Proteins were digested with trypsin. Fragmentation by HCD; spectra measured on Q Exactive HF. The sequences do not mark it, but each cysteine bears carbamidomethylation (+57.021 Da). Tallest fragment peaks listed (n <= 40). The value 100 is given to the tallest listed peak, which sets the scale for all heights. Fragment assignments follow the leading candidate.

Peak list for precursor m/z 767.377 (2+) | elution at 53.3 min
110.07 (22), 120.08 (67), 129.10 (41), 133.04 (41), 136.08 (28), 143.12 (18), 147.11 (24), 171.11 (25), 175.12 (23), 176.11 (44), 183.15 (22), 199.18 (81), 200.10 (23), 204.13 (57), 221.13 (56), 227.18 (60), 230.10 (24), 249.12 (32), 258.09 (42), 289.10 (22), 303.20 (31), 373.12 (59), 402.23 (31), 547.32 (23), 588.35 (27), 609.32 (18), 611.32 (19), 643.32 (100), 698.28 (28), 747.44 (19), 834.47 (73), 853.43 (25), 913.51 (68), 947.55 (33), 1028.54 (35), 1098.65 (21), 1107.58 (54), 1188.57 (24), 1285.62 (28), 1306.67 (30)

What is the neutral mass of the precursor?
It is 1532.739 Da, since (m/z − 1.00728) × 2 gives that value.

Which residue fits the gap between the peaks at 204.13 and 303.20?
For a gap of 99.07, the match is valine (V), with residue mass 99.07.

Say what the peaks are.
147.11 (y1), 204.13 (y2), 303.20 (y3), 588.35 (y5), 913.51 (y8), 1028.54 (y9), 1188.57 (y10), 1285.62 (y11), 643.32 (y11^2), 249.12 (b2), 129.10 (y1-H2O), 221.13 (a2), 373.12 (PCD internal), 611.32 (PLDWV internal), 698.28 (PCDPLD internal), 120.08 (immonium F), 133.04 (immonium C(cam))

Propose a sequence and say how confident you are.
1. FTPCDPLDWVVGK - 0.99

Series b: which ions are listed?
b2.

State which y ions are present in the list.
y1, y2, y3, y5, y8, y9, y10 and y11.

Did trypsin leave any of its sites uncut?
No missed cleavages.

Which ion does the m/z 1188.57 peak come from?
m/z 1188.57 = y10; the last 10 residues (CDPLDWVVGK), charge 1+.